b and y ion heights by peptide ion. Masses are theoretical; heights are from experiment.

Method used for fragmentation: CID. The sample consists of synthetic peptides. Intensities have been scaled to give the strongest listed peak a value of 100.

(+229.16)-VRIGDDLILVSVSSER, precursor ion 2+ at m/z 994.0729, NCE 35
#1 329.239/6 = b(1)
#2 478.226/6 = y(4)
#3 485.340/6 = b(2)
#4 551.827/88 = y(10)(2+)
#5 556.337/6 = b(8)(2+)
#6 598.424/3 = b(3)
#7 612.879/9 = b(9)(2+)
#8 655.445/3 = b(4)
#9 662.414/6 = b(10)(2+)
#10 664.326/35 = y(6)
#11 705.930/18 = b(11)(2+)
#12 763.394/6 = y(7)
#13 770.472/100 = b(5)
#14 798.980/3 = b(13)(2+)
#15 829.957/18 = y(15)(2+)
#16 842.496/3 = b(14)(2+)
#17 876.479/9 = y(8)
#18 885.499/76 = b(6)
#19 907.017/12 = b(15)(2+)
#20 1102.647/85 = y(10)
#21 1111.667/6 = b(8)
#22 1217.674/100 = y(11)
#23 1224.751/6 = b(9)
#24 1323.820/12 = b(10)
#25 1389.722/6 = y(13)
#26 1410.852/3 = b(11)
#27 1502.806/12 = y(14)
#28 1509.920/3 = b(12)
#29 1813.027/18 = b(15)

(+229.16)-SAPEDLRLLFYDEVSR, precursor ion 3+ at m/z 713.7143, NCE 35
#1 317.202/3 = b(1)
#2 361.219/4 = y(3)
#3 388.239/6 = b(2)
#4 490.262/17 = y(4)
#5 499.777/2 = b(7)(2+)
#6 605.289/1 = y(5)
#7 612.861/2 = b(9)(2+)
#8 614.335/5 = b(4)
#9 649.349/1 = y(10)(2+)
#10 686.395/2 = b(10)(2+)
#11 705.891/100 = y(11)(2+)
#12 729.362/76 = b(5)
#13 763.404/6 = y(12)(2+)
#14 768.352/4 = y(6)
#15 825.440/23 = b(12)(2+)
#16 876.452/2 = y(14)(2+)
#17 889.962/5 = b(13)(2+)
#18 911.970/2 = y(15)(2+)
#19 915.421/4 = y(7)
#20 939.496/3 = b(14)(2+)
#21 983.012/2 = b(15)(2+)
#22 1028.505/3 = y(8)
#23 1141.589/4 = y(9)

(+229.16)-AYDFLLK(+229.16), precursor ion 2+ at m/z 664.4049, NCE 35
#1 301.207/12 = b(1)
#2 375.260/1 = y(4)(2+)
#3 376.276/23 = y(1)
#4 464.271/9 = b(2)
#5 489.360/22 = y(2)
#6 579.298/100 = b(3)
#7 602.444/13 = y(3)
#8 726.366/18 = b(4)
#9 749.512/97 = y(4)
#10 839.450/26 = b(5)
#11 864.539/17 = y(5)
#12 952.534/20 = b(6)
#13 1027.603/22 = y(6)

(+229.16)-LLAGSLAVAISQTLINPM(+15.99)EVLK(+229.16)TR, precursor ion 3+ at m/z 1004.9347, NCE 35
#1 343.254/25 = b(1)
#2 456.338/25 = b(2)
#3 527.375/25 = b(3)
#4 609.858/25 = y(8)(2+)
#5 666.879/25 = y(9)(2+)
#6 671.429/25 = b(5)
#7 723.421/12 = y(10)(2+)
#8 746.509/12 = y(4)
#9 784.513/38 = b(6)
#10 845.577/12 = y(5)
#11 855.550/75 = b(7)
#12 938.032/38 = y(14)(2+)
#13 954.619/100 = b(8)
#14 974.620/25 = y(6)
#15 1025.656/62 = b(9)
#16 1079.627/12 = y(17)(2+)
#17 1115.146/12 = y(18)(2+)
#18 1138.740/62 = b(10)
#19 1171.688/12 = y(19)(2+)
#20 1218.708/62 = y(8)
#21 1225.772/25 = b(11)
#22 1243.714/38 = y(21)(2+)
#23 1279.233/50 = y(22)(2+)
#24 1332.751/88 = y(9)
#25 1335.775/75 = y(23)(2+)
#26 1419.843/12 = b(23)(2+)
#27 1445.835/25 = y(10)
#28 1681.046/25 = b(15)
#29 1795.089/12 = b(16)

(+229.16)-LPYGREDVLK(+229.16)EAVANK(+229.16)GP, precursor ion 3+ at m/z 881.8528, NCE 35
#1 343.254/19 = b(1)
#2 358.219/1 = y(5)(2+)
#3 473.271/2 = b(6)(2+)
#4 530.350/16 = y(3)
#5 603.370/3 = b(3)
#6 636.861/2 = b(9)(2+)
#7 644.393/12 = y(4)
#8 660.392/2 = b(4)
#9 686.422/9 = y(9)(2+)
#10 715.430/22 = y(5)
#11 742.964/6 = y(10)(2+)
#12 792.498/37 = y(11)(2+)
#13 814.498/14 = y(6)
#14 815.490/40 = b(10)(2+)
#15 816.493/20 = b(5)
#16 850.011/57 = y(12)(2+)
#17 885.536/4 = y(7)
#18 914.533/4 = y(13)(2+)
#19 915.530/30 = b(12)(2+)
#20 945.536/5 = b(6)
#21 965.064/29 = b(13)(2+)
#22 992.583/2 = y(14)(2+)
#23 1000.583/20 = b(14)(2+)
#24 1014.578/8 = y(8)
#25 1021.094/3 = y(15)(2+)
#26 1057.604/11 = b(15)(2+)
#27 1060.562/29 = b(7)
#28 1102.626/8 = y(16)(2+)
#29 1151.152/100 = y(17)(2+)
#30 1159.631/5 = b(8)
#31 1236.233/16 = b(16)(2+)
#32 1272.715/3 = b(9)
#33 1371.836/1 = y(9)
#34 1484.920/1 = y(10)
#35 1583.989/5 = y(11)
#36 1699.015/1 = y(12)

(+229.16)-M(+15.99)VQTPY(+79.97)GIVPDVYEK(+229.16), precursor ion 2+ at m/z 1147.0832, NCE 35
#1 376.276/15 = y(1)
#2 377.206/8 = b(1)
#3 476.274/8 = b(2)
#4 505.318/8 = y(2)
#5 604.333/18 = b(3)
#6 624.855/2 = y(9)(2+)
#7 668.382/15 = y(3)
#8 705.380/35 = b(4)
#9 767.450/50 = y(4)
#10 794.897/1 = y(11)(2+)
#11 802.433/1 = b(5)
#12 845.421/1 = y(12)(2+)
#13 882.477/3 = y(5)
#14 909.450/1 = y(13)(2+)
#15 958.984/3 = y(14)(2+)
#16 979.530/100 = y(6)
#17 1045.463/3 = b(6)
#18 1078.598/19 = y(7)
#19 1102.484/6 = b(7)
#20 1191.682/4 = y(8)
#21 1215.568/8 = b(8)
#22 1248.704/6 = y(9)
#23 1314.637/26 = b(9)
#24 1411.689/1 = b(10)
#25 1491.733/18 = y(10)
#26 1526.716/11 = b(11)
#27 1588.786/43 = y(11)
#28 1625.785/3 = b(12)
#29 1689.834/15 = y(12)
#30 1788.848/1 = b(13)
#31 1916.961/2 = y(14)
#32 1917.891/6 = b(14)

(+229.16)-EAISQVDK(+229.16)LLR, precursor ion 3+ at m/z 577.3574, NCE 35
#1 175.119/12 = y(1)
#2 201.147/1 = y(3)(2+)
#3 288.203/3 = y(2)
#4 359.213/20 = b(1)
#5 379.776/100 = y(4)(2+)
#6 401.287/3 = y(3)
#7 430.250/26 = b(2)
#8 437.290/6 = y(5)(2+)
#9 486.824/6 = y(6)(2+)
#10 543.334/17 = b(3)
#11 550.853/10 = y(7)(2+)
#12 594.369/4 = y(8)(2+)
#13 630.366/8 = b(4)
#14 650.911/8 = y(9)(2+)
#15 665.393/35 = b(8)(2+)
#16 686.430/12 = y(10)(2+)
#17 721.935/55 = b(9)(2+)
#18 758.425/16 = b(5)
#19 778.477/82 = b(10)(2+)
#20 857.493/4 = b(6)
#21 873.572/4 = y(5)
#22 972.520/34 = b(7)

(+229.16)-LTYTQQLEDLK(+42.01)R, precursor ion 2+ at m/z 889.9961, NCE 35
#1 343.254/35 = b(1)
#2 345.224/11 = y(2)
#3 408.235/1 = y(6)(2+)
#4 444.302/20 = b(2)
#5 458.309/90 = y(3)
#6 573.336/43 = y(4)
#7 607.365/26 = b(3)
#8 702.378/19 = y(5)
#9 708.413/29 = b(4)
#10 718.873/3 = y(11)(2+)
#11 802.940/3 = b(11)(2+)
#12 815.462/23 = y(6)
#13 836.472/33 = b(5)
#14 943.521/12 = y(7)
#15 964.530/27 = b(6)
#16 1071.579/13 = y(8)
#17 1077.614/25 = b(7)
#18 1172.627/38 = y(9)
#19 1206.657/30 = b(8)
#20 1321.684/100 = b(9)
#21 1335.690/33 = y(10)
#22 1434.768/16 = b(10)
#23 1436.738/45 = y(11)
#24 1604.873/13 = b(11)

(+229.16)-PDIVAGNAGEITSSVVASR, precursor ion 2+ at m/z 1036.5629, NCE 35
#1 333.188/2 = y(3)
#2 432.257/3 = y(4)
#3 442.250/100 = b(2)
#4 531.325/4 = y(5)
#5 555.334/45 = b(3)
#6 618.357/4 = y(6)
#7 654.402/48 = b(4)
#8 705.389/9 = y(7)
#9 709.865/1 = y(15)(2+)
#10 725.440/33 = b(5)
#11 759.400/1 = y(16)(2+)
#12 782.461/11 = b(6)
#13 806.437/15 = y(8)
#14 815.942/1 = y(17)(2+)
#15 896.504/27 = b(7)
#16 919.521/29 = y(9)
#17 967.541/24 = b(8)
#18 1024.562/3 = b(9)
#19 1048.563/3 = y(10)
#20 1105.585/29 = y(11)
#21 1153.605/26 = b(10)
#22 1176.622/21 = y(12)
#23 1266.689/16 = b(11)
#24 1290.665/15 = y(13)
#25 1347.686/52 = y(14)
#26 1367.737/6 = b(12)
#27 1418.723/62 = y(15)
#28 1454.769/1 = b(13)
#29 1517.792/38 = y(16)
#30 1541.801/1 = b(14)
#31 1630.876/51 = y(17)
#32 1640.869/3 = b(15)
#33 1739.938/3 = b(16)
#34 1745.903/3 = y(18)
#35 1810.975/2 = b(17)
#36 1898.007/5 = b(18)

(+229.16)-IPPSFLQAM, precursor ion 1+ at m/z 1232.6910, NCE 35
#1 624.392/1 = b(4)
#2 771.460/2 = b(5)
#3 793.391/1 = y(7)
#4 884.544/5 = b(6)
#5 890.444/100 = y(8)
#6 1012.603/8 = b(7)
#7 1083.640/10 = b(8)

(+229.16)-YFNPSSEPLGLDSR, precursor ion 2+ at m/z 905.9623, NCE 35
#1 262.151/21 = y(2)
#2 377.178/2 = y(3)
#3 393.234/26 = b(1)
#4 540.302/29 = b(2)
#5 547.283/7 = y(5)
#6 654.345/86 = b(3)
#7 660.367/2 = y(6)
#8 751.398/7 = b(4)
#9 757.420/100 = y(7)
#10 838.430/12 = b(5)
#11 886.463/5 = y(8)
#12 925.462/13 = b(6)
#13 973.495/10 = y(9)
#14 1054.504/91 = b(7)
#15 1060.527/9 = y(10)
#16 1151.557/3 = b(8)
#17 1157.580/91 = y(11)
#18 1264.641/13 = b(9)
#19 1271.623/30 = y(12)
#20 1321.663/6 = b(10)
#21 1418.691/36 = y(13)
#22 1434.747/9 = b(11)
#23 1549.774/84 = b(12)
#24 1636.806/4 = b(13)